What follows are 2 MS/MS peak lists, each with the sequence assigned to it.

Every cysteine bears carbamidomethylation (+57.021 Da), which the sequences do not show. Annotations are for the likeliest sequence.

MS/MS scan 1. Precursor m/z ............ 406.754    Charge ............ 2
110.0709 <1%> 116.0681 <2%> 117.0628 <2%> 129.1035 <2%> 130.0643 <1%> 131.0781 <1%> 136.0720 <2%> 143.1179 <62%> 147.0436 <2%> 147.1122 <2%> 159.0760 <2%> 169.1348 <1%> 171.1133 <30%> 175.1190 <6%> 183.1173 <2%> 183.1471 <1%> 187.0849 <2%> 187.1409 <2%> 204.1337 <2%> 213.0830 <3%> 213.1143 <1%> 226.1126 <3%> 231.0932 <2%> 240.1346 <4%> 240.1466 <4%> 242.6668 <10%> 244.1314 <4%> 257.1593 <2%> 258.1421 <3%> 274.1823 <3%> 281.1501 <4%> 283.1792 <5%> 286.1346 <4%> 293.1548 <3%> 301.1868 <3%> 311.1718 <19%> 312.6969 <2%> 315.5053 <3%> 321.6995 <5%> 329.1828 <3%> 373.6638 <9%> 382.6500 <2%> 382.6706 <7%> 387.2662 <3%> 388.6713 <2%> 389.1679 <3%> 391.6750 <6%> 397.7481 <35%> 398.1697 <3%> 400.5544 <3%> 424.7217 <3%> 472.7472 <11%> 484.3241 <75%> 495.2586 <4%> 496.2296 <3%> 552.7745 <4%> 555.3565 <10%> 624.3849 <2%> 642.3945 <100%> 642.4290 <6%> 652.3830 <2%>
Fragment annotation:
143.1179,a(2)
159.0760,internal-SA
171.1133,b(2)
175.1190,y(1)
240.1346,b(3)-H2O
242.6668,y(4)^2+
257.1593,y(2)-NH3
258.1421,b(3)
274.1823,y(2)
301.1868,a(4)
311.1718,b(4)-H2O
312.6969,y(6)-H2O^2+
321.6995,y(6)^2+
329.1828,b(4)
387.2662,y(3)
397.7481,prec-H2O^2+
484.3241,y(4)
555.3565,y(5)
624.3849,y(6)-H2O
642.3945,y(6)
Top hit: GLSAPIVR
Certainty: 99%

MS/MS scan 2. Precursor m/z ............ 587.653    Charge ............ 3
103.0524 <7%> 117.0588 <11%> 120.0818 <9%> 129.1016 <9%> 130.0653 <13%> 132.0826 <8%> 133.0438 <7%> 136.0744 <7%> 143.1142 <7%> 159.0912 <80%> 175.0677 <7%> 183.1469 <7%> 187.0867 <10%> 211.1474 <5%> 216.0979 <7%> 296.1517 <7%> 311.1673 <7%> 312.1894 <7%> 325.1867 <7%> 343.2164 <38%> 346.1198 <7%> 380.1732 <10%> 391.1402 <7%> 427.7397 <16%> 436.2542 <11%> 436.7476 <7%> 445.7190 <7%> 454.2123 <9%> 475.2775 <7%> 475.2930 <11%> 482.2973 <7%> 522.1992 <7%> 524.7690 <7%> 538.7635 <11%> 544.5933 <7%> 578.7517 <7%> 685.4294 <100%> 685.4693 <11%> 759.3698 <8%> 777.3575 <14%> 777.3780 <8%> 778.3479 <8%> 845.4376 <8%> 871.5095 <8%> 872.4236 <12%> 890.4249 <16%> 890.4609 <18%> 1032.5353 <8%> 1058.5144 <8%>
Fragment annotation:
120.0818,imm. F
129.1016,y(1)-H2O
133.0438,imm. C(cam)
159.0912,imm. W
211.1474,internal-PL
216.0979,internal-NT
325.1867,internal-PIN
343.2164,y(6)^2+
391.1402,b(3)-H2O
427.7397,y(7)-NH3^2+
436.2542,y(7)^2+
475.2930,y(4)
482.2973,internal-PLTGL
685.4294,y(6)
777.3575,b(7)
871.5095,y(7)
872.4236,b(8)-H2O
890.4609,b(8)
1058.5144,b(9)-H2O
Top hit: FTCPLTGLWPINTLK
Certainty: 90%

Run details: Digestion of the proteins employed trypsin.